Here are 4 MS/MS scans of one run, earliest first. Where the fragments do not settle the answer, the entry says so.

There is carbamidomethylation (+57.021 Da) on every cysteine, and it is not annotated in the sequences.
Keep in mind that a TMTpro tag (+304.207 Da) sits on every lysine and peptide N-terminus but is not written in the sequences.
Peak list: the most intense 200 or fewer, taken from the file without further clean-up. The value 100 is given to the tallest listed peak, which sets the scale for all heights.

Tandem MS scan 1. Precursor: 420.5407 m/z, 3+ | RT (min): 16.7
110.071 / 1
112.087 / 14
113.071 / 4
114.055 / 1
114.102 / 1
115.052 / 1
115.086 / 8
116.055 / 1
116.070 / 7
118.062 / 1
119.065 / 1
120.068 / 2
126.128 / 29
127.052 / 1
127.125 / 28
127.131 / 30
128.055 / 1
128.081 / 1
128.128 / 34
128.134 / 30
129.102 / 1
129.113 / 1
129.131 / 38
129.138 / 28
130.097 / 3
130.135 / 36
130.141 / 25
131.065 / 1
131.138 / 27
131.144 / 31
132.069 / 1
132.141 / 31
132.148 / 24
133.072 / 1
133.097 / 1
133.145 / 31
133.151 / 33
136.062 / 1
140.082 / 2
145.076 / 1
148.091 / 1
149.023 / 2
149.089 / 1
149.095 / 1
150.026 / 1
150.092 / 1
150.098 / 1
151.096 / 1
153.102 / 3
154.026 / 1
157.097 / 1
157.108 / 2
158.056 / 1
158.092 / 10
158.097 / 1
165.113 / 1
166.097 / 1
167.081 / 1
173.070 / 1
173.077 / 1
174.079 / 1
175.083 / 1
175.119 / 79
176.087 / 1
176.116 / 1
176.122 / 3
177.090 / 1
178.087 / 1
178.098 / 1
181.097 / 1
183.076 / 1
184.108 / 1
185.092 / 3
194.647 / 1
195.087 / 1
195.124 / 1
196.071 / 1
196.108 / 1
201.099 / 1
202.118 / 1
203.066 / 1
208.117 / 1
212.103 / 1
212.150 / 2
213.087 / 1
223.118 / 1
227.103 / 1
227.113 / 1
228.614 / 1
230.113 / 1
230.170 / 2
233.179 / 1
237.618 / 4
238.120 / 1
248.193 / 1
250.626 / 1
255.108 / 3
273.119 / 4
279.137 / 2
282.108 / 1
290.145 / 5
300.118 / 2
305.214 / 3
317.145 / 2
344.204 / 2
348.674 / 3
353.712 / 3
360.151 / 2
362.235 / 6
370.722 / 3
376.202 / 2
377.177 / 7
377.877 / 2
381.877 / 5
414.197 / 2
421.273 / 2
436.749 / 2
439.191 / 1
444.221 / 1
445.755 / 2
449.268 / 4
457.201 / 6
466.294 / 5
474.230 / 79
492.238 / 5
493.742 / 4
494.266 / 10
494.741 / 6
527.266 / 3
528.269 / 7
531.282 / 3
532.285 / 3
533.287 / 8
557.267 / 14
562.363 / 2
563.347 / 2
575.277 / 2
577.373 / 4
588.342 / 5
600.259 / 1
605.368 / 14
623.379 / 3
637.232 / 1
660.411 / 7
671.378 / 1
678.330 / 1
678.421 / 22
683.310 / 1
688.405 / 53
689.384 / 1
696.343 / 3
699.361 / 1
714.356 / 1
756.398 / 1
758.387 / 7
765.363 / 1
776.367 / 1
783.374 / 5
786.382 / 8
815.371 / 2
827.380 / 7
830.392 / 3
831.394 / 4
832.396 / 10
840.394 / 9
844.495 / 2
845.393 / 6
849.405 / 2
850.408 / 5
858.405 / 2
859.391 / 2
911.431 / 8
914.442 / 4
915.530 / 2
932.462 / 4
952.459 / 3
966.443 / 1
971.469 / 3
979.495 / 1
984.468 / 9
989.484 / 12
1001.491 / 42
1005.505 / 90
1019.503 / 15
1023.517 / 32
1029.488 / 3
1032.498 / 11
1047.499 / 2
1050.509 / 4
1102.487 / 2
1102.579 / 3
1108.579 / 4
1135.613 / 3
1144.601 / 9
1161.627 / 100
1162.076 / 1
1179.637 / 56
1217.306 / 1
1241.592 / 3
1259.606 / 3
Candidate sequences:
  GSRT(ph)PSDR (prob. 99%)
Ions assigned:
474.23	y(4)
175.12	y(1)
688.41	b(4)-H3PO4
129.13	tag reporter
130.14	tag reporter
128.13	tag reporter
133.15	tag reporter
131.14	tag reporter
133.15	tag reporter
132.14	tag reporter
127.13	tag reporter
128.13	tag reporter
126.13	tag reporter
129.14	tag reporter
127.13	tag reporter
131.14	tag reporter
130.14	tag reporter
132.15	tag reporter
112.09	R-NH3 immonium
557.27	y(5)-H3PO4
605.37	b(3)
158.09	y(1)-NH3
494.27	b(7)-H3PO4++
786.38	b(4)
758.39	a(4)
377.18	y(3)
457.20	y(4)-NH3
362.24	b(1)
290.15	y(2)
588.34	b(3)-NH3
273.12	y(2)-NH3
449.27	b(2)
237.62	y(4)++
577.37	a(3)
176.12	y(1) 13C
305.21	whole tag
1259.61	precursor
952.46	b(6)-H2O
279.14	y(5)-H3PO4++
360.15	y(3)-NH3
157.11	y(1)-H2O
300.12	internal-PSD
436.75	b(6)-H3PO4++
129.11	R immonium
282.11	internal-PSD-H2O
637.23	y(5)-H2O
238.12	y(4)++ 13C
228.61	y(4)-H2O++

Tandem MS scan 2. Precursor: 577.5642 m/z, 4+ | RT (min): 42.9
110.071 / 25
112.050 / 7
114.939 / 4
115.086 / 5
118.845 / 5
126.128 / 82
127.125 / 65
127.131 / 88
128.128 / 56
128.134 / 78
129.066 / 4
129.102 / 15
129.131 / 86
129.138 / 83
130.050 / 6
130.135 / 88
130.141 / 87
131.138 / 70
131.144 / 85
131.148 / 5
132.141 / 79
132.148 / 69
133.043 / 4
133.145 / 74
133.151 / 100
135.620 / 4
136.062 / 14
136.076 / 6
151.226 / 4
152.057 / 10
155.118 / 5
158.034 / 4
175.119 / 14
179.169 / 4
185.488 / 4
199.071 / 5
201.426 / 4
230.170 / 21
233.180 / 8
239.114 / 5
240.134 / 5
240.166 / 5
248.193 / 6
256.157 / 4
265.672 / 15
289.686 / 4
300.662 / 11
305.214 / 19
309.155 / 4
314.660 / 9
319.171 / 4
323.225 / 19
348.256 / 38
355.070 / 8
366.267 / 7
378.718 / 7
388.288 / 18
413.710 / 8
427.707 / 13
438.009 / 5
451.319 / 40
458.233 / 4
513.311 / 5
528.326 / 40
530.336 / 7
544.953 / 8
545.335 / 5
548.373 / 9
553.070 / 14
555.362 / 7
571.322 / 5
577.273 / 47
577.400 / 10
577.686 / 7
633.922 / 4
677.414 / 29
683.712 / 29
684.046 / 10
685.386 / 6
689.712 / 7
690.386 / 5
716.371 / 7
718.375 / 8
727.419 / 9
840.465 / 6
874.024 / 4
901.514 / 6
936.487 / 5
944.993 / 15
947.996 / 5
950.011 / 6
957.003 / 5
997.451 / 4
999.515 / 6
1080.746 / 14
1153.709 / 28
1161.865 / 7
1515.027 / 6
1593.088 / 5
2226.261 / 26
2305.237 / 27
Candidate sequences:
  RS(ph)PEPCSKPEK (prob. 99%)
Ions assigned:
133.15	tag reporter
127.13	tag reporter
130.14	tag reporter
130.14	tag reporter
129.13	tag reporter
131.14	tag reporter
129.14	tag reporter
126.13	tag reporter
132.14	tag reporter
128.13	tag reporter
133.15	tag reporter
131.14	tag reporter
132.15	tag reporter
127.13	tag reporter
128.13	tag reporter
451.32	y(1)
677.41	y(3)
305.21	whole tag
265.67	b(2)-H3PO4++
553.07	precursor-H3PO4++++
427.71	b(4)++
727.42	y(7)++
314.66	b(2)++
555.36	y(4)++
530.34	b(2)-H3PO4
378.72	b(4)-H3PO4++
840.47	y(9)++
131.15	tag reporter
133.04	C(cam) immonium

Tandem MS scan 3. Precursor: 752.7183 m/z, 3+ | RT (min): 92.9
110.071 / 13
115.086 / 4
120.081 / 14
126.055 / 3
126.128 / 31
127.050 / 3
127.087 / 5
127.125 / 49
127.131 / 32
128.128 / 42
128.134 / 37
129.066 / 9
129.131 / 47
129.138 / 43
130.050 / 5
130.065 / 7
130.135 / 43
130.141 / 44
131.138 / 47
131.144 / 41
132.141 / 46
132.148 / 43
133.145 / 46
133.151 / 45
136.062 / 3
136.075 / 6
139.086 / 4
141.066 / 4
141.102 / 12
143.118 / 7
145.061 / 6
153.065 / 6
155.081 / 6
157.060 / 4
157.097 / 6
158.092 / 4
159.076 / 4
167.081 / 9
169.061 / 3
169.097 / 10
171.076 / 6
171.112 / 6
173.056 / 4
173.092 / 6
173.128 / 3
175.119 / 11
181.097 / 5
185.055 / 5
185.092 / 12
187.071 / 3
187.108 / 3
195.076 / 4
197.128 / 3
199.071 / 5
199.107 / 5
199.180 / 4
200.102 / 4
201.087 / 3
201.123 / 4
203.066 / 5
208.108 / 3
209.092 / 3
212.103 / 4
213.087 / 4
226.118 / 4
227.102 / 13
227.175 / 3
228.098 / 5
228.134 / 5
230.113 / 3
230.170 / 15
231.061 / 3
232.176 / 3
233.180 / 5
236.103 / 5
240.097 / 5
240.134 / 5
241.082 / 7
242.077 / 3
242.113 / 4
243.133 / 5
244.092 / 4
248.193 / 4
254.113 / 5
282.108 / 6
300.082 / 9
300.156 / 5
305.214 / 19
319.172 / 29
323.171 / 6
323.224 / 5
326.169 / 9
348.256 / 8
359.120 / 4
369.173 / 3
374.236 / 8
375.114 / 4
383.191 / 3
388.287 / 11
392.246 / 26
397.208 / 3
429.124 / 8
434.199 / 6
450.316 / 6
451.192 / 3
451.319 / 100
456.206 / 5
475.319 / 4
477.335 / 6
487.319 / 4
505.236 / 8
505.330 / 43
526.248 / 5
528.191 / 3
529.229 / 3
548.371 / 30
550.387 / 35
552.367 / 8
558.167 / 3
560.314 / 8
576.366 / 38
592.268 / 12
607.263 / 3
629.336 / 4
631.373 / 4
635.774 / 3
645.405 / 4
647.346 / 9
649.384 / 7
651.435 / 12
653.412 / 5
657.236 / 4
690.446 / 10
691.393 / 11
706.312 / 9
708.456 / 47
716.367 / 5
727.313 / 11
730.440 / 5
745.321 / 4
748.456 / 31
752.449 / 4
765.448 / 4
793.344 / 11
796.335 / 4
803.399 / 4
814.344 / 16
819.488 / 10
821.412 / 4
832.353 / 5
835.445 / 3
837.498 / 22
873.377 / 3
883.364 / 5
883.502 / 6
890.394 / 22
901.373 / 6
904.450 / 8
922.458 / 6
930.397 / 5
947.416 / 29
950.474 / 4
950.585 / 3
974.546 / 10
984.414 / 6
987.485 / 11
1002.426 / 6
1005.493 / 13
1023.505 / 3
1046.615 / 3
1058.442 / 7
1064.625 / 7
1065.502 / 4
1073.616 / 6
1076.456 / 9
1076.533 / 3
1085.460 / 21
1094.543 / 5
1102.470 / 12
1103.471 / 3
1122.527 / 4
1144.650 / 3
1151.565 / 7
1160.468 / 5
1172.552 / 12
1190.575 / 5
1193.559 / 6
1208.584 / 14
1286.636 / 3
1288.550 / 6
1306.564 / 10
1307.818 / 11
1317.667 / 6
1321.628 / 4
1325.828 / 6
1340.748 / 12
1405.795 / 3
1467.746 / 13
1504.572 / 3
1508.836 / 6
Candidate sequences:
  SWS(ph)SSTTAGGLEGTVK (prob. 70%)
  S(ph)WSSSTTAGGLEGTVK (prob. 15%)
  SWSS(ph)STTAGGLEGTVK (prob. 15%)
Ions assigned, taking the likeliest candidate:
451.32	y(1)
127.13	tag reporter
708.46	y(4)
129.13	tag reporter
131.14	tag reporter
133.15	tag reporter
132.14	tag reporter
133.15	tag reporter
130.14	tag reporter
129.14	tag reporter
132.15	tag reporter
130.14	tag reporter
128.13	tag reporter
131.14	tag reporter
128.13	tag reporter
550.39	y(2)
127.13	tag reporter
126.13	tag reporter
392.25	b(1)
837.50	y(5)
305.21	whole tag
814.34	b(4)-H2O
1208.58	b(10)-H3PO4
651.44	y(3)
727.31	b(3)-H2O
819.49	y(5)-H2O
690.45	y(4)-H2O
1306.56	b(10)
647.35	b(3)-H3PO4
560.31	b(2)-H2O
1151.57	b(9)-H3PO4
1064.63	y(8)
1002.43	b(6)-H2O
922.46	b(6)-H3PO4
901.37	b(5)-H2O
1288.55	b(10)-H2O
300.16	internal-GLE
228.13	internal-GGL
1094.54	b(8)-H3PO4
832.35	b(4)
745.32	b(3)
821.41	b(5)-H3PO4
212.10	internal-TAG-H2O
1046.62	y(8)-H2O
230.11	internal-TAG
1023.51	b(7)-H3PO4
950.59	y(6)
Likely co-fragmented peptide: GLSSVPEVAEVETTTK/3 at m/z 752.43, with b(2) 475.32, y(2) 552.37, b(4) 649.38, y(3) 653.41, b(5) 748.46, y(5) 883.50, b(7) 974.55, b(8) 1073.62, b(9) 1144.65

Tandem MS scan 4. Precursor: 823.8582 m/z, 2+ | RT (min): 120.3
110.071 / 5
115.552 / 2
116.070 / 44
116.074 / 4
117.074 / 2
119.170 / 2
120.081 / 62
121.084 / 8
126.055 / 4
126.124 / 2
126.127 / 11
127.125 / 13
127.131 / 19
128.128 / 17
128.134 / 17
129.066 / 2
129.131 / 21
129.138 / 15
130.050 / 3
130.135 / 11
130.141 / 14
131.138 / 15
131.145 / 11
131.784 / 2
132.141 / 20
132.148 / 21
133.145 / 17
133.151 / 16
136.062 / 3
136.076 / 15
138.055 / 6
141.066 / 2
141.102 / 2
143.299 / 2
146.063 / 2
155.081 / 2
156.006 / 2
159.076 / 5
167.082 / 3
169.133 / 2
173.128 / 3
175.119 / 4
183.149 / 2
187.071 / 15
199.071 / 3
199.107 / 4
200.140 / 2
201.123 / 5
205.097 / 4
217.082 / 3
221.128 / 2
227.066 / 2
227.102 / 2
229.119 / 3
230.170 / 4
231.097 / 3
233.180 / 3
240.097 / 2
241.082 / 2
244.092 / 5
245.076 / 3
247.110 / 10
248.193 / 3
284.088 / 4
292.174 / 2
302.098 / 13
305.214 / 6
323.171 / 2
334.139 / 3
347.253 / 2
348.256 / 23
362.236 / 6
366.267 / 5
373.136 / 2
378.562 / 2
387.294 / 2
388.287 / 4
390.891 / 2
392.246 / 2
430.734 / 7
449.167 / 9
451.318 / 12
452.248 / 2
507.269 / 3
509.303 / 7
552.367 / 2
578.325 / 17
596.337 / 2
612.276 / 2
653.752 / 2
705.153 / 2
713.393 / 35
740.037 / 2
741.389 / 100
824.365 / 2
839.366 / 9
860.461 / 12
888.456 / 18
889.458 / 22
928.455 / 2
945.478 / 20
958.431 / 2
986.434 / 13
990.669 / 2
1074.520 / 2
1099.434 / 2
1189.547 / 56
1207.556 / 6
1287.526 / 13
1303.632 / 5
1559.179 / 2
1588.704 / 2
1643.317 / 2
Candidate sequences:
  GFS(ph)YFGEDLMP (prob. 99%)
Ions assigned:
741.39	b(4)-H3PO4
120.08	F immonium
1189.55	b(8)-H3PO4
116.07	y(1)
132.15	tag reporter
129.13	tag reporter
132.14	tag reporter
945.48	b(6)-H3PO4
127.13	tag reporter
888.46	b(5)-H3PO4
128.13	tag reporter
128.13	tag reporter
133.15	tag reporter
578.33	b(3)-H3PO4
133.15	tag reporter
136.08	Y immonium
129.14	tag reporter
131.14	tag reporter
187.07	internal-GE
130.14	tag reporter
986.43	b(5)
1287.53	b(8)
127.13	tag reporter
302.10	internal-GED
126.13	tag reporter
131.15	tag reporter
130.14	tag reporter
247.11	y(2)
449.17	internal-FGED
839.37	b(4)
121.08	F immonium 13C
509.30	b(2)
362.24	b(1)
305.21	whole tag
201.12	internal-DL-CO
159.08	internal-GE-CO
284.09	internal-GED-H2O
205.10	internal-FG
334.14	internal-FGE
229.12	internal-DL
245.08	internal-ED
217.08	internal-ED-CO
1074.52	b(7)-H3PO4
126.12	tag reporter
227.07	internal-ED-H2O
117.07	y(1) 13C

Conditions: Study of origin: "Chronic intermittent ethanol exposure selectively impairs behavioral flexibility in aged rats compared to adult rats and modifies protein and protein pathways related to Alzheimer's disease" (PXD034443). Source organism: Rattus norvegicus. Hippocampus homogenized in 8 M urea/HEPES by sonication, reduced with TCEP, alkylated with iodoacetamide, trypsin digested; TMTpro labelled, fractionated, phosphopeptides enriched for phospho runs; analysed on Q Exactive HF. Conditions of this sample: material: hippocampus; time: aged (70 weeks old at start); extract: phosphopeptide enrichment; tmt mix: ethanol gavage and water gavage rats; fraction: 11. Protein cleavage by trypsin. Acquisition instrument: Q Exactive HF.